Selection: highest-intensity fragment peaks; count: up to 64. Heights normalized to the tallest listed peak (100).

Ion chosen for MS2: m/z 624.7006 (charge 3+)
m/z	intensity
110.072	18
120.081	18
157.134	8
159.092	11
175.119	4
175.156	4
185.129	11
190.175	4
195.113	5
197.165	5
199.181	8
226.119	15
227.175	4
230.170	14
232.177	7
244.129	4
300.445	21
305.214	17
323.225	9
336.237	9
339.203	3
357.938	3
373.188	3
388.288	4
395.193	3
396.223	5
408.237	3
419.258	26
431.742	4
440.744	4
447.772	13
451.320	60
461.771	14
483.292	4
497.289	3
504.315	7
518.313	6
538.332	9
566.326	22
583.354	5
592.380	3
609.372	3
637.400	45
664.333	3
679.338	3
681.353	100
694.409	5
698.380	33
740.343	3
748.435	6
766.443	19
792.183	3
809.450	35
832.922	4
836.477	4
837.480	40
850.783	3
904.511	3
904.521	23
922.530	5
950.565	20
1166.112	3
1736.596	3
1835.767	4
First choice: NFDK(+304.21)ILAEWK(+304.21) (confidence 0.99)
Mods: a TMTpro tag on K4 and a TMTpro tag on K10; Formula: C76[13C]14H140N16[15N]4O22; Calculated monoisotopic mass: 1871.0802 Da; Bonds covered: 6 of 9; Order not shown by the fragments: N1-K4
Labelled peaks:
* 451.320 = y1
* 637.400 = y2
* 837.480 = y4
* 809.450 = b4
* 904.521 = b5-H2O
* 950.565 = y5
* 766.443 = y3
* 120.081 = Imm-F
* 305.214 = cleaved tag
* 461.771 = b5++
* 159.092 = Imm-W
* 748.435 = y3-H2O
* 518.313 = b6++
* 396.223 = b4-H2O++
* 922.530 = b5

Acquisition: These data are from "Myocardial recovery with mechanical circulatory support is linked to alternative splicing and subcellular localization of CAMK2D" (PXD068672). Taxonomy: Homo sapiens. SP3 digestion with Lys-C/trypsin, serial TiO2 then Fe-NTA phosphopeptide enrichment, TMTpro labelling, high-pH reversed-phase fractionation into 12 fractions, nanoLC C18 on Q Exactive HF-X, MS2 by HCD. Experimental condition: material: left ventricular myocardium. Proteolysis was carried out with trypsin. Note that the instrument was Q Exactive HF-X. Where isotope peaks gave a fragment's charge, it was converted to its singly charged m/z.